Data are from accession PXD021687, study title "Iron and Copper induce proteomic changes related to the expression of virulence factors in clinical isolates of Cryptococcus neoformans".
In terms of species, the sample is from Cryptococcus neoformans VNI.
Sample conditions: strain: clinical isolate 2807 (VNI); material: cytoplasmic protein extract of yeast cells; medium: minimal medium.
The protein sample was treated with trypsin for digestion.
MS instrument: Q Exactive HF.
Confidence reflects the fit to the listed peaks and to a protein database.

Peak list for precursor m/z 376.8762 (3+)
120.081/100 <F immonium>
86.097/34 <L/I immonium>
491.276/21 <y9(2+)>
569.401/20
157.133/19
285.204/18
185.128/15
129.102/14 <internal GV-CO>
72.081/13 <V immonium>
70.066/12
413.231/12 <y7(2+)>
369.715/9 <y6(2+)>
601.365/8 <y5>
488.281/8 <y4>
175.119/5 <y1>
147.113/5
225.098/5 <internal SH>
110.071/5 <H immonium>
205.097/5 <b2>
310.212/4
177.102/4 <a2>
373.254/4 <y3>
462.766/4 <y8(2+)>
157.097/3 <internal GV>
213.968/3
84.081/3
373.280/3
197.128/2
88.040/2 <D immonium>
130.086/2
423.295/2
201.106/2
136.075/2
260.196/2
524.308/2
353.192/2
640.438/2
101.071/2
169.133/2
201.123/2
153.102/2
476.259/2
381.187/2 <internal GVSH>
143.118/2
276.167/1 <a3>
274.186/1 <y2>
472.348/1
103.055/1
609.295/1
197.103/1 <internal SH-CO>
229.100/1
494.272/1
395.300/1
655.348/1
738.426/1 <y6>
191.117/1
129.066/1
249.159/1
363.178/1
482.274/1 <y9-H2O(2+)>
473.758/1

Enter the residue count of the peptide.
The peptide is 10 residues long.

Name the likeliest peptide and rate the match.
FGVSHLDVVR 99%

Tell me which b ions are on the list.
b2.

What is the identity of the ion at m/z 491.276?
Identity of m/z 491.276: y9(2+) - the last 9 residues (GVSHLDVVR), charge 2+.

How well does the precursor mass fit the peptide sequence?
Theoretical m/z 376.8769; mass error -1.7 ppm.

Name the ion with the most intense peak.
At m/z 120.081 the ion is F immonium, which denotes the immonium ion of phenylalanine.